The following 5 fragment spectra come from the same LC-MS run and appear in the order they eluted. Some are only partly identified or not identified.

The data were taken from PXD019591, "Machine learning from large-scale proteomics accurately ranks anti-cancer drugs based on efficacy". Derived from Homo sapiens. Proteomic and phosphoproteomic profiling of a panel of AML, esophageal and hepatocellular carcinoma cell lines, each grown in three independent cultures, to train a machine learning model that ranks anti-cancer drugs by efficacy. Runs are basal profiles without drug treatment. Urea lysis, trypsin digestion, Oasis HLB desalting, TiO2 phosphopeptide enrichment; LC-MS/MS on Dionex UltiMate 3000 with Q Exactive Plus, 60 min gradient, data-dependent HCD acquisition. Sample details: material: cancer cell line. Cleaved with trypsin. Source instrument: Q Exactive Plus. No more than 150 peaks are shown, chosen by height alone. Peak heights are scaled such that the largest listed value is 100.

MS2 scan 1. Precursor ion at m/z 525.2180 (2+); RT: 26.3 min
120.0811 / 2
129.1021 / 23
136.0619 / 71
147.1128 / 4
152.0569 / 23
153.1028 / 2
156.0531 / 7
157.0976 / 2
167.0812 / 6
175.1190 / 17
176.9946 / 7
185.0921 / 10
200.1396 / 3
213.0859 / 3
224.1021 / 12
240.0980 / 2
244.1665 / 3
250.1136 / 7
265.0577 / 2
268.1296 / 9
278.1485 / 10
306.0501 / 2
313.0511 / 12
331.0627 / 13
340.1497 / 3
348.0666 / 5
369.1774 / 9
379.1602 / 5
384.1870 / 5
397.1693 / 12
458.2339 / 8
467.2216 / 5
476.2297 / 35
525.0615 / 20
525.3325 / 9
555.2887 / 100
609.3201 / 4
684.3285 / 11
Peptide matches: {"S[+79.9663]PTEPGPER": "90%", "SPT[+79.9663]EPGPER": "10%"}
Mods: phosphorylation on S1
Error: -1.1 ppm
Peak identities (first sequence):
ion	m/z
b2-H3PO4	167.0812
y1	175.1190
b2	265.0577
b3-H3PO4	268.1296
y5²⁺	278.1485
y3-NH3	384.1870
b4-H3PO4	397.1693
y4	458.2339
prec-H3PO4²⁺	476.2297
y5	555.2887
y6	684.3285

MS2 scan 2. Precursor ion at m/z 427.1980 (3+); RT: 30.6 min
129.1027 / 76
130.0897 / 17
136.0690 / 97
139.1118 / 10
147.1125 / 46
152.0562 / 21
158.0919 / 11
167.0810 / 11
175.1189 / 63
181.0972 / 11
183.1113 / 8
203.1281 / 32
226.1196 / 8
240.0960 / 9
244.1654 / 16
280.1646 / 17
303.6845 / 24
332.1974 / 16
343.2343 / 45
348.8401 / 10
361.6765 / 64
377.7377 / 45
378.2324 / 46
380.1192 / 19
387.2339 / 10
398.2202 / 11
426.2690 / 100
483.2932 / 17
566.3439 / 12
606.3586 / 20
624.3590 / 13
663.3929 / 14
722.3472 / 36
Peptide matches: {"KDFLAM[+15.9949]FS[+79.9663]PK": "50%", "anything else": "50%"}
Peak identities:
ion	m/z
y1-H2O	129.1027
y1	147.1125
b2-H2O	226.1196
y2	244.1654
b6²⁺	361.6765
b6	722.3472

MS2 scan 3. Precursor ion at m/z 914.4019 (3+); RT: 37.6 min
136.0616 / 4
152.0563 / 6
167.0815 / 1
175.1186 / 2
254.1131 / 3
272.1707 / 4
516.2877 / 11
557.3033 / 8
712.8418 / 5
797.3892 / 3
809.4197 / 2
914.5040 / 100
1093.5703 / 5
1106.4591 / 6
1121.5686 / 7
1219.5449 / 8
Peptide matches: {"ATAS[+79.9663]PRPSSGNIPSSPTASGGGS[+79.9663]PTSPR": "35%", "ATASPRPS[+79.9663]SGNIPSSPTASGGGS[+79.9663]PTSPR": "5%", "ATASPRPSS[+79.9663]GNIPSSPTASGGGS[+79.9663]PTSPR": "5%", "anything else": "55%"}
Peak identities (first sequence):
ion	m/z
y1	175.1186
y2	272.1707
y5	557.3033
y16-H3PO4²⁺	712.8418
y9-H3PO4	797.3892
b11	1106.4591
b12-H3PO4	1121.5686
b12	1219.5449

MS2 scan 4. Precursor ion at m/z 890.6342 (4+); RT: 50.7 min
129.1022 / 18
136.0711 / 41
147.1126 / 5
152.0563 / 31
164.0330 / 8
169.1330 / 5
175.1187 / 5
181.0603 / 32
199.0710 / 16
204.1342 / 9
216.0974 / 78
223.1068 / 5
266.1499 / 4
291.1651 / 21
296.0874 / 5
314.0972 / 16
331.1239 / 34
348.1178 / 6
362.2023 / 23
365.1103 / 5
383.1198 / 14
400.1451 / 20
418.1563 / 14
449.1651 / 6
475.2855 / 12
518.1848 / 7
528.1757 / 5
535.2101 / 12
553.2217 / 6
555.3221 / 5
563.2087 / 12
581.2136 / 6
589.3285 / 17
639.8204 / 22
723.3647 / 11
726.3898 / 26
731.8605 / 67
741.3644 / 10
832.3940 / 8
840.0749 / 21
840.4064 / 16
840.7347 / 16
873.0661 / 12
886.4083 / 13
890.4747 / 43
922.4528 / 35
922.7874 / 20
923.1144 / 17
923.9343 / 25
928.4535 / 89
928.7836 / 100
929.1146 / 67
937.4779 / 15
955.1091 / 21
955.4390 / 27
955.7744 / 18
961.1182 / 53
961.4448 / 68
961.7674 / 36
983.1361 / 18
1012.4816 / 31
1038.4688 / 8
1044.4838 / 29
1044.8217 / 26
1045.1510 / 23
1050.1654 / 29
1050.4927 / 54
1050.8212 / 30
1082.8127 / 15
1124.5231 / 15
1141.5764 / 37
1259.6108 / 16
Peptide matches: {"SQDSYPVS[+79.9663]PRPFSSPSMS[+79.9663]PSHGMNIHNLASGK": "45%", "SQDSYPVSPRPFSS[+79.9663]PSMS[+79.9663]PSHGMNIHNLASGK": "20%", "SQDSYPVS[+79.9663]PRPFSSPS[+79.9663]MSPSHGMNIHNLASGK": "10%", "SQDSYPVSPRPFSS[+79.9663]PS[+79.9663]MSPSHGMNIHNLASGK": "5%", "anything else": "20%"}
Peak identities (first sequence):
ion	m/z
y1-H2O	129.1022
y1	147.1126
b2-NH3	199.0710
y2	204.1342
b2	216.0974
y3	291.1651
b3-NH3	314.0972
b3	331.1239
y4	362.2023
b4-H2O	400.1451
b4	418.1563
y5	475.2855
a5	553.2217
b5-H2O	563.2087
b5	581.2136
y6	589.3285
y12²⁺	639.8204
y7	726.3898
y14²⁺	731.8605
y18-H3PO4²⁺	923.9343
y11	1141.5764
y24-H3PO4²⁺	1259.6108

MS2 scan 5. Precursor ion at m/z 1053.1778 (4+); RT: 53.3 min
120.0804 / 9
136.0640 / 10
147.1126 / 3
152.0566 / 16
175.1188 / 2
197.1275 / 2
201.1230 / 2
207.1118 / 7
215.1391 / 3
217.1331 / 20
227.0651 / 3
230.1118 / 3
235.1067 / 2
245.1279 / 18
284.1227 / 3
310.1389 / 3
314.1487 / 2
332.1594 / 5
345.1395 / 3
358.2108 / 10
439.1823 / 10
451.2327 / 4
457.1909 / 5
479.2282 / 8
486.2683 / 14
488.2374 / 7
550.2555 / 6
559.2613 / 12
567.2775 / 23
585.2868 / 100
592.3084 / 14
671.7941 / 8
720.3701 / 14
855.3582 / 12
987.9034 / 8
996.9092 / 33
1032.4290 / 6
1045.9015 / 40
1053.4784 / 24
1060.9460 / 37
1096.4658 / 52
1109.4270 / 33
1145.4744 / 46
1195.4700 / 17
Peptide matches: {"FSPFLQTAEDNTQDEVAGAPADHHGPS[+79.9663]DEEQGS[+79.9663]PPEDK": "80%", "FSPFLQTAEDNT[+79.9663]QDEVAGAPADHHGPSDEEQGS[+79.9663]PPEDK": "5%", "anything else": "15%"}
Peak identities (first sequence):
ion	m/z
imm. F	120.0804
y1	147.1126
a2	207.1118
int. PF-CO	217.1331
int. QT	230.1118
b2	235.1067
int. PF	245.1279
int. PAD	284.1227
b3-H2O	314.1487
b3	332.1594
int. TQD	345.1395
int. PFL	358.2108
int. PPED	439.1823
a4	451.2327
b4	479.2282
int. PFLQ	486.2683
y4	488.2374
y5-H2O	567.2775
y5	585.2868
b5	592.3084
b6	720.3701
y19-H3PO4²⁺	1045.9015